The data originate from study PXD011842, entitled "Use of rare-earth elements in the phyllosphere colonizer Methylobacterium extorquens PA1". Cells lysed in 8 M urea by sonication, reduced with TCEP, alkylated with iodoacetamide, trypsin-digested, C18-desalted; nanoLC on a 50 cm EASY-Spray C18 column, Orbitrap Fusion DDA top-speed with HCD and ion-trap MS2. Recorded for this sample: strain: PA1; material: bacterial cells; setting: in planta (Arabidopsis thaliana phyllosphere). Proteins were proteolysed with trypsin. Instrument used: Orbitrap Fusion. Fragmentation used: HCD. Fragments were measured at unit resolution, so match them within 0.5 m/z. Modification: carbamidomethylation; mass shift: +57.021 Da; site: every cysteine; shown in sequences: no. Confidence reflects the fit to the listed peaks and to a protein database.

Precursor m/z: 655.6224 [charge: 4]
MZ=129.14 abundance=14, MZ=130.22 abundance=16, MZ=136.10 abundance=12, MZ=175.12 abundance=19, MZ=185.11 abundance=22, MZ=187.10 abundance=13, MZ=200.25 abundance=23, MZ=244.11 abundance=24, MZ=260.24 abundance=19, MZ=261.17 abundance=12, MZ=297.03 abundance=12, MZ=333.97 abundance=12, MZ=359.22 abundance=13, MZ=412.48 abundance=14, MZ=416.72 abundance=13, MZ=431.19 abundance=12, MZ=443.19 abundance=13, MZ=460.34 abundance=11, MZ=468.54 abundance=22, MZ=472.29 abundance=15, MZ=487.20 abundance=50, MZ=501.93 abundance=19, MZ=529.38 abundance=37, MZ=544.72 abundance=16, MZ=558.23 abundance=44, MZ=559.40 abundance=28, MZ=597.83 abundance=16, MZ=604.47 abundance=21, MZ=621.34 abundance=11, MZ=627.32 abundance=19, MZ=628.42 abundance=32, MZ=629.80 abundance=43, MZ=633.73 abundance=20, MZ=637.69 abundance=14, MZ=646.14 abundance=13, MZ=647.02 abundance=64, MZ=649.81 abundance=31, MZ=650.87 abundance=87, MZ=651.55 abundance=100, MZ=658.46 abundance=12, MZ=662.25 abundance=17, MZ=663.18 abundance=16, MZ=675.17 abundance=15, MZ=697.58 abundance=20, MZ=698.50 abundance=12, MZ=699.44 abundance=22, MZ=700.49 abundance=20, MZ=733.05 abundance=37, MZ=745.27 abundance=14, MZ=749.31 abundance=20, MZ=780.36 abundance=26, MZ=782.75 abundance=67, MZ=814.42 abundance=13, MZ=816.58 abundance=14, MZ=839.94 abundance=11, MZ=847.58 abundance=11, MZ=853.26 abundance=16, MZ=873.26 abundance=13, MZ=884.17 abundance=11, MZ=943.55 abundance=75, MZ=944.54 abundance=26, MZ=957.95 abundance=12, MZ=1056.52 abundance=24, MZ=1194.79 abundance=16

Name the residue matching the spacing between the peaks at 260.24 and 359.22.
Gap of 98.98 observed, consistent with residue mass 99.07 for valine (V).

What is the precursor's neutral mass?
(m/z − 1.00728) × 4 = 2618.460 Da.

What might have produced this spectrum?
RNDELADEIVAAKPENLLVVAVLK
Probability correct: 99%

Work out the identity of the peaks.
651.55,precursor-H2O⁴⁺
943.55,b8
782.75,y15²⁺
733.05,y14²⁺
529.38,y5
628.42,y6 or b5
649.81,b12²⁺
944.54,b8 isotope
1056.52,b9
699.44,b6
697.58,y13²⁺
260.24,y2
627.32,b17³⁺
662.25,y12²⁺
1194.79,y11
472.29,b8²⁺
129.14,a1 or y1-H2O
359.22,y3
814.42,b7
136.10,b2²⁺

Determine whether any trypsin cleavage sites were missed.
Missed cleavage count: 1; located after R1.

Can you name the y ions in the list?
y2, y3, y5, y11, y12, y13, y14 and y15.